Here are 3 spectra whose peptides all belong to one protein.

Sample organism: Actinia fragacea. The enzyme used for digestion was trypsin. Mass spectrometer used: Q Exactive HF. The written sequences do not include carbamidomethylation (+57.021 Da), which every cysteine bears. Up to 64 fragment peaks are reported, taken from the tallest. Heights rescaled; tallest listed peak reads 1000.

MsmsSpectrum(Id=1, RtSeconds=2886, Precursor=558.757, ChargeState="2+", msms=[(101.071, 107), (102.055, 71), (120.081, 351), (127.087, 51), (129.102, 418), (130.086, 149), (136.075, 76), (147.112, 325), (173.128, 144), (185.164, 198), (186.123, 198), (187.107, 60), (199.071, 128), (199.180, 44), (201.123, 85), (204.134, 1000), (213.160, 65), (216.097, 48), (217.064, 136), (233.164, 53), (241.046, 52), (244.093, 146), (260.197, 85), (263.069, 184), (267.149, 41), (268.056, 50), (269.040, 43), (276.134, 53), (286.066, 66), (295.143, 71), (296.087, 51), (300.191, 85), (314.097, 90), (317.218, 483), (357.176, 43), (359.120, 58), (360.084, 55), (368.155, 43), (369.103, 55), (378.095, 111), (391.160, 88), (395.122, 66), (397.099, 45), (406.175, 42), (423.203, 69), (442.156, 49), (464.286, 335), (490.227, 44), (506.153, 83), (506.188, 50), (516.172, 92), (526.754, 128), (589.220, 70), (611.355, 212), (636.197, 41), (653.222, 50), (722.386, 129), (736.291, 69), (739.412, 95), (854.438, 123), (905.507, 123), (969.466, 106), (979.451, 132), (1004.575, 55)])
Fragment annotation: 101.071 [Q immonium]; 120.081 [F immonium]; 129.102 [y1-H2O]; 130.086 [y1-NH3]; 147.112 [y1]; 186.123 [y2-H2O]; 187.107 [y2-NH3]; 199.071 [b2-CH4SO]; 204.134 [y2]; 216.097 [internal-DQ-CO]; 244.093 [internal-DQ]; 263.069 [b2]; 267.149 [internal-FF-CO]; 276.134 [internal-QF]; 295.143 [internal-FF]; 300.191 [y3-NH3]; 314.097 [b3-CH4SO]; 317.218 [y3]; 359.120 [internal-DDQ]; 360.084 [b3-H2O]; 378.095 [b3]; 391.160 [internal-DQF]; 423.203 [internal-QFF]; 442.156 [b4-CH4SO]; 464.286 [y4]; 506.153 [b4]; 506.188 [internal-DDQF]; 526.754 [prec-CH4SO^2]; 589.220 [b5-CH4SO]; 611.355 [y5]; 636.197 [b5-NH3]; 653.222 [b5]; 722.386 [y6-NH3]; 736.291 [b6-CH4SO]; 739.412 [y6]; 854.438 [y7]; 969.466 [y8]
Top hit: M(ox)DDQFFLGK
How sure: 99%
Lower-ranked matches: none

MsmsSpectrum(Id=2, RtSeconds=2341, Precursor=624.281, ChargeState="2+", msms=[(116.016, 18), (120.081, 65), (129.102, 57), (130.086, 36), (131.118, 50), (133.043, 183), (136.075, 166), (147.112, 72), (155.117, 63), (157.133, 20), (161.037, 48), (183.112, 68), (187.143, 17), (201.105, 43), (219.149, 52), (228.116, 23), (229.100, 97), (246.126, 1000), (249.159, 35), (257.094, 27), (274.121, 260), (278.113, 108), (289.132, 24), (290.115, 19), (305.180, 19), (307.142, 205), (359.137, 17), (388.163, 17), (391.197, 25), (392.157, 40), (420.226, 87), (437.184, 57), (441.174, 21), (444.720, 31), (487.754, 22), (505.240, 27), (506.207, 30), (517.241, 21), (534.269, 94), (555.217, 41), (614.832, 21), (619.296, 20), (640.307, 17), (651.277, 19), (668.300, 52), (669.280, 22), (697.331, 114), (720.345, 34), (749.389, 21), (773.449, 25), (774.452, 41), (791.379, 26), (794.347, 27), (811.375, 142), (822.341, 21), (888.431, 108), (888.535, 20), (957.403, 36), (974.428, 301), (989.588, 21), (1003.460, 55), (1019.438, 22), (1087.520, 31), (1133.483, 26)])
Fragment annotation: 129.102 [y1-H2O]; 130.086 [y1-NH3]; 133.043 [a1]; 136.075 [Y immonium]; 147.112 [y1]; 246.126 [a2]; 274.121 [b2]; 278.113 [internal-YN]; 289.132 [y2-H2O]; 290.115 [y2-NH3]; 307.142 [y2]; 388.163 [internal-NLC]; 391.197 [internal-LYN]; 392.157 [internal-NYN]; 420.226 [y3]; 437.184 [b3]; 441.174 [internal-YNY]; 505.240 [internal-NYNL]; 517.241 [y4-NH3]; 534.269 [y4]; 555.217 [internal-YNYN]; 697.331 [y5]; 794.347 [y6-NH3]; 811.375 [y6]; 957.403 [y7-NH3]; 974.428 [y7]; 1087.520 [y8]
Top hit: CLYNYNLCK
How sure: 99%
Lower-ranked matches: none

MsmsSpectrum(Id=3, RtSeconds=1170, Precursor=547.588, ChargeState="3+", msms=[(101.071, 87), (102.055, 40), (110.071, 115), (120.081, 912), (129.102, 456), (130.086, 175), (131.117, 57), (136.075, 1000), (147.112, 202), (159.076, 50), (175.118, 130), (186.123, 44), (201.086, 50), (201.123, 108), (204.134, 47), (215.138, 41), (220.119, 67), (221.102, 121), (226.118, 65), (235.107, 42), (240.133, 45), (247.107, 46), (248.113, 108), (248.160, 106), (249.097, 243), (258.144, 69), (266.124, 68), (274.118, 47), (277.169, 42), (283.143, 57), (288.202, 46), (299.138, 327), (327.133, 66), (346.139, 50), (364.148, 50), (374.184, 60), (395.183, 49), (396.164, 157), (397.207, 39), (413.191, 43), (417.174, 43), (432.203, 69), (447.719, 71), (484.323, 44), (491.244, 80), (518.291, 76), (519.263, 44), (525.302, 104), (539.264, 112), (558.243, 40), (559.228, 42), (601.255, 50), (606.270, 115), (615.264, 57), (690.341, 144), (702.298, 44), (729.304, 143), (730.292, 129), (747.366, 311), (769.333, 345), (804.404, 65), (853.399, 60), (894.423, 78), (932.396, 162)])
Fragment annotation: 101.071 [a1]; 102.055 [E immonium]; 110.071 [H immonium]; 120.081 [F immonium]; 129.102 [y1-H2O]; 130.086 [y1-NH3]; 136.075 [Y immonium]; 147.112 [y1]; 248.113 [b2-H2O]; 249.097 [b2-NH3]; 258.144 [y2-H2O]; 266.124 [b2]; 374.184 [y7^2]; 395.183 [b3-H2O]; 396.164 [b3-NH3]; 413.191 [b3]; 447.719 [y8^2]; 518.291 [y4]; 558.243 [b4-H2O]; 559.228 [b4-NH3]; 606.270 [y11-NH3^2]; 615.264 [b5-H2O]; 690.341 [y6]; 729.304 [b6-H2O]; 730.292 [b6-NH3]; 747.366 [y7]; 894.423 [y8]
Top hit: QHFYGNFGGDNKEK
How sure: 99%
Lower-ranked matches: none

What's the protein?
Uncharacterized protein LOC116290231 (LOC116290231, A0A6P8HK77, Actinia tenebrosa).

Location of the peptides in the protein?
QHFYGNFGGDNKEK (177-190), CLYNYNLCK (529-537), MDDQFFLGK (722-730).

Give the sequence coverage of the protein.
Out of 960 residues, 32; that is 3%.